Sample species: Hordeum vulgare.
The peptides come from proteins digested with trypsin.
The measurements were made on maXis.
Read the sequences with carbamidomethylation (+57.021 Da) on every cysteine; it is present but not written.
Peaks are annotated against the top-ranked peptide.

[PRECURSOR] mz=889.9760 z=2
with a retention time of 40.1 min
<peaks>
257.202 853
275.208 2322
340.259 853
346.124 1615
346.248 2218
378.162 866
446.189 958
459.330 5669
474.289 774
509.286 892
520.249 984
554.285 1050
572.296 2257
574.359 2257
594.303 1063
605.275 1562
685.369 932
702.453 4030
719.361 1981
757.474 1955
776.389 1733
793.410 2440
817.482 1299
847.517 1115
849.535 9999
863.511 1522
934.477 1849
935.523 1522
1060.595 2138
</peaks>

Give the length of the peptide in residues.
It has 15 residues.

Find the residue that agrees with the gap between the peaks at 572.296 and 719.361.
The two peaks differ by 147.065; this matches phenylalanine (F), residue mass 147.068.

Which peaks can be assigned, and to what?
| m/z | ion |
|---|---|
| 275.208 | y_2 |
| 346.248 | y_3 |
| 459.330 | y_4 |
| 574.359 | y_5 |
| 702.453 | y_6 |
| 817.482 | y_7 |
| 1060.595 | y_9 |
| 572.296 | b_5 |
| 719.361 | b_6 |
| 776.389 | b_7 |
| 554.285 | b_5-H2O |
| 346.124 | internal-SEE |

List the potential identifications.
ILSEEFGWDKDLAKK
Confidence: firm, 99%